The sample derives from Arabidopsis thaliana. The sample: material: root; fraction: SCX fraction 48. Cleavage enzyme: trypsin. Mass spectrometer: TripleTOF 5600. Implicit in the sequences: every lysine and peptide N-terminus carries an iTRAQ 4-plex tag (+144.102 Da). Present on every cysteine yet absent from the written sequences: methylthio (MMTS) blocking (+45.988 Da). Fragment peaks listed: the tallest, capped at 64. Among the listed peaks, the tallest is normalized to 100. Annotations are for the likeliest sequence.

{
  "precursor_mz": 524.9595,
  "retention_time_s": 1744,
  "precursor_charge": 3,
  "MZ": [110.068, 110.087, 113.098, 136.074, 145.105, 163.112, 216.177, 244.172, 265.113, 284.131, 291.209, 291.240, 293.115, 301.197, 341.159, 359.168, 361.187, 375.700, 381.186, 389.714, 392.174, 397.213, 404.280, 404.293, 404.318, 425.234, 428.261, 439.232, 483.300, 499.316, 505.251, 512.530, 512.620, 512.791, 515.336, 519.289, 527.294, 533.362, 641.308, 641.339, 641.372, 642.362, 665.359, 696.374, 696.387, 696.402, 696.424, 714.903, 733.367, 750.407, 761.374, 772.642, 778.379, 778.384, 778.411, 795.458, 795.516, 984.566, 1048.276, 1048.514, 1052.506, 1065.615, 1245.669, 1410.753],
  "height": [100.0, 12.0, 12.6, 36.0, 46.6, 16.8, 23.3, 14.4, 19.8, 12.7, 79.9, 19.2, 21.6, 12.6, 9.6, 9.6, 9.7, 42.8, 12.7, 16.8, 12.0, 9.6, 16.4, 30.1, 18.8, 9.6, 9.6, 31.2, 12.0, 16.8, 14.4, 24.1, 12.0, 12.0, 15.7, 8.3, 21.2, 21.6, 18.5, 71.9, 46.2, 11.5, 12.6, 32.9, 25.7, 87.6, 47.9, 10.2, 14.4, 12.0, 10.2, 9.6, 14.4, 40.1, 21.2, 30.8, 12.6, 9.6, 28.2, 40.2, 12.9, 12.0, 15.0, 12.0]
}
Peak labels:
  291.209 y1 +K
  404.293 y2 +L
  696.402 y4 +YE
  795.458 y5 +V
  665.359 y10^2
  244.172 b1 +V
  301.197 b2 +G
  527.294 b4 +PE
  641.339 b5 +N
  778.384 b6 +H
  439.232 b7^2 +V
  515.336 y3-H2O
  761.374 b6-NH3
  381.186 b6-NH3^2
  216.177 a1
  519.289 parent-NH3^3
  110.068 imm(H)
  136.074 imm(Y)
Proposed peptide: VGPENHVYELK
Reliability: almost certain
PTMs: only the fixed ones | Explained intensity: 43% | Backbone bonds with an ion: 8 of 10 | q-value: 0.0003